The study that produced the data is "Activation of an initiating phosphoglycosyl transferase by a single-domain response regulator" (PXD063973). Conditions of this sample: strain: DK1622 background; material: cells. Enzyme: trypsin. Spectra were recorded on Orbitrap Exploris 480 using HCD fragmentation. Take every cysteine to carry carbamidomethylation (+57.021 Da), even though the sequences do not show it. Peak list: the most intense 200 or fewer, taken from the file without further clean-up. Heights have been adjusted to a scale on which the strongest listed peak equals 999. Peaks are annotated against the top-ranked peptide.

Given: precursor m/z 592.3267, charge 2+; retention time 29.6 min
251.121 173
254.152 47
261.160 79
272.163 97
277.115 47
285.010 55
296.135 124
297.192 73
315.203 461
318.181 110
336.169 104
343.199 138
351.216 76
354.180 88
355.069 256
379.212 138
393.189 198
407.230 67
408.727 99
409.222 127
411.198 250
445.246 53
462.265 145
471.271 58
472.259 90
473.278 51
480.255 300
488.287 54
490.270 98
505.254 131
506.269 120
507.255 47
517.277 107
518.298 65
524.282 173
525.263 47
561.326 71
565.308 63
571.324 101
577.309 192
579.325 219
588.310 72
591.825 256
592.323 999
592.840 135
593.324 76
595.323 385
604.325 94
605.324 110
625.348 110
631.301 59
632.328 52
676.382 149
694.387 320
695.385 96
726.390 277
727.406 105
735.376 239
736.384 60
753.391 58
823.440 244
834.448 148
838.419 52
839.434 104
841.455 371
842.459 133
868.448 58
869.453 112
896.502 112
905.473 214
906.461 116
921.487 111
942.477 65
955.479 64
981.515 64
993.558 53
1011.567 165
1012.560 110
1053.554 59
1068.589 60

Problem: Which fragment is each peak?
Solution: 254.152 is internal TGL-H2O; 272.163 is internal TGL; 296.135 is internal GHT; 315.203 is a4; 318.181 is internal GLF; 336.169 is y3-H2O; 343.199 is b4; 354.180 is y3; 379.212 is internal AIGH; 393.189 is y4-H2O; 409.222 is internal IGHT; 411.198 is y4; 472.259 is b5-H2O; 490.270 is b5; 506.269 is y5-H2O; 524.282 is y5; 571.324 is b6-H2O; 577.309 is y6-H2O; 595.323 is y6; 676.382 is y7-H2O; 694.387 is y7; 695.385 is y7 M+1; 823.440 is y8-H2O; 841.455 is y8; 842.459 is y8 M+1; 993.558 is y10-H2O; 1011.567 is y10; 1068.589 is b11

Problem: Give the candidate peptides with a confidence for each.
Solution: ATGLFVAIGHTP
Posterior probability: 99%

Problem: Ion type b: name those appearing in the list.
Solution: b4, b5 and b11.

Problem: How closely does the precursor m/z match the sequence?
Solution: Referenced to the computed m/z of 592.3271, the error is -0.7 ppm.